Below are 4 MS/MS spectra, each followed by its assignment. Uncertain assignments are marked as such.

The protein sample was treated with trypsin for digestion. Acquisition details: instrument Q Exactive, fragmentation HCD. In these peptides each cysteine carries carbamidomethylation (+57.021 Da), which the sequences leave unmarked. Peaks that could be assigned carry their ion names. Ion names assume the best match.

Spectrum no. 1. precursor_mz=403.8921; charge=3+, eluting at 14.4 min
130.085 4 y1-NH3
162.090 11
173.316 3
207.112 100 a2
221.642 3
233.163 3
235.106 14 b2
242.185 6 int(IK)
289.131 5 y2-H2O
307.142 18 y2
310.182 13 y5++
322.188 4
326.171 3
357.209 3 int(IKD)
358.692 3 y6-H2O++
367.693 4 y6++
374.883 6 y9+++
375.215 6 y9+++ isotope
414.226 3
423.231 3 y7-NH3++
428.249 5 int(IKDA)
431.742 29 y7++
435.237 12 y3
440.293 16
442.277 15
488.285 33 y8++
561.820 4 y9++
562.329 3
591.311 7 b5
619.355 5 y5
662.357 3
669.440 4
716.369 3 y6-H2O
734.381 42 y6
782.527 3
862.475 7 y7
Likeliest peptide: SFIKDALKCK - confident
Modified residues: only the fixed ones
Chemical formula: C54H92N14O15S
Bonds covered: 7 of 9
Observed mass: 1208.654 Da

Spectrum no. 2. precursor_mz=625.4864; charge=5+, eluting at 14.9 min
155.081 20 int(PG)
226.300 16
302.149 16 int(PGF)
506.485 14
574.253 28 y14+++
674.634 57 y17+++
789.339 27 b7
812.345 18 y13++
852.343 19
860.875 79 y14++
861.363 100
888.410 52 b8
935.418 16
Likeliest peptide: KSNENSEVITPGFPPNHDQGEQYEHNR - tentative
Observed mass: 3122.396 Da

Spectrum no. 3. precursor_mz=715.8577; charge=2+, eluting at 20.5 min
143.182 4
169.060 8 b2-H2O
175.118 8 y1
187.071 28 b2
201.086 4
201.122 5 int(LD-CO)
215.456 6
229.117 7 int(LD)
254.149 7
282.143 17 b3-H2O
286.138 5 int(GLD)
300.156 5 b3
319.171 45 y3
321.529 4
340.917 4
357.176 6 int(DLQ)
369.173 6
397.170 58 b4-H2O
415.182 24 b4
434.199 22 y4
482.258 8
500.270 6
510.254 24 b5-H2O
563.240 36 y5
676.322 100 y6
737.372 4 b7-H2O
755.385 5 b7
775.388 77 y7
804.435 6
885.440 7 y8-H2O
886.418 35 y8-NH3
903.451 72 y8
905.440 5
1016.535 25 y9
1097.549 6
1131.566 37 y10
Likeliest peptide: EGLDLQVLEDSGR - confident
Modified residues: none
Chemical formula: C59H99N17O24
Bonds covered: 10 of 12
Observed mass: 1429.701 Da

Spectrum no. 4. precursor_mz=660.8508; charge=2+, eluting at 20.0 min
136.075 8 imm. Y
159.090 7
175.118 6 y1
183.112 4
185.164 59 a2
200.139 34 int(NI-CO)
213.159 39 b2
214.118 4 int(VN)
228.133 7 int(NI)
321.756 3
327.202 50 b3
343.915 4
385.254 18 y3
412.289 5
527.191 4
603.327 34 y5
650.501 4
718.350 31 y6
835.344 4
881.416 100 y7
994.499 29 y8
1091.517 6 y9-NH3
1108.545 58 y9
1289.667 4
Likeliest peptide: LVNIYDSMPLR - confident
Modified residues: none
Chemical formula: C59H97N15O17S
Bonds covered: 7 of 10
Observed mass: 1319.687 Da